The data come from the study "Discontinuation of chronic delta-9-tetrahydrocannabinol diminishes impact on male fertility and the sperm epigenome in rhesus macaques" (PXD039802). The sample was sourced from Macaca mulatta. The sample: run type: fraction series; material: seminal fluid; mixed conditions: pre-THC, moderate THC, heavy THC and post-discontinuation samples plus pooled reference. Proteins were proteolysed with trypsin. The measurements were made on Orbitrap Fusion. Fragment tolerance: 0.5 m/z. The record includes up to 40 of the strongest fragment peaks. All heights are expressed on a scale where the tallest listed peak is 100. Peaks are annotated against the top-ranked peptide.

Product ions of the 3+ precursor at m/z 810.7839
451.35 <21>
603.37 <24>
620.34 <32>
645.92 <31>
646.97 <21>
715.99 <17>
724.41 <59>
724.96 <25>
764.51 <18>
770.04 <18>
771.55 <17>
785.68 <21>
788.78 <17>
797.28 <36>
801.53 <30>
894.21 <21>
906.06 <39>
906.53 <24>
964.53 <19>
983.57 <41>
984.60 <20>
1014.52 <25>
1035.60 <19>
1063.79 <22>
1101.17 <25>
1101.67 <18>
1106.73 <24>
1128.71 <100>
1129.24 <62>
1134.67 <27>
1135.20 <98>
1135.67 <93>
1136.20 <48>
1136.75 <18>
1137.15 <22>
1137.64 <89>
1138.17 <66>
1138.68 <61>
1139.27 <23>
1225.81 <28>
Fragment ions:
y5 964.53
y6 +A 1035.60
y7 +A 1106.73
y8 2+ +V 603.37
y10 2+ +LE 724.41
y13 2+ +FTD 906.06
b3 +(+304.21)-SLD 620.34
b6 +FTD 983.57
b8 +LE 1225.81
b13 2+ 1014.52
b15 2+ +ID 1128.71
b6 iso1 984.60
Possible peptides:
- (+304.21)-SLDFTDLEVAAEK(+304.21)IDR: 0.99
PTMs: a TMTpro tag on the N-terminus and a TMTpro tag on K13 | Chemical formula: C95[13C]14H178N22[15N]4O35 | Error: -0.0 ppm | Intensity explained: 30% | Bond coverage: 8 of 15 | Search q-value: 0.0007 | Protein: Angiotensinogen (AGT, G7MFR4) | Protein positions: 238-253 | Taxon: Macaca mulatta | Precursor neutral mass: 2429.330 Da | Residues the ladder does not order: S1-D3, F4-D6, L7-E8, E12-K13, I14-D15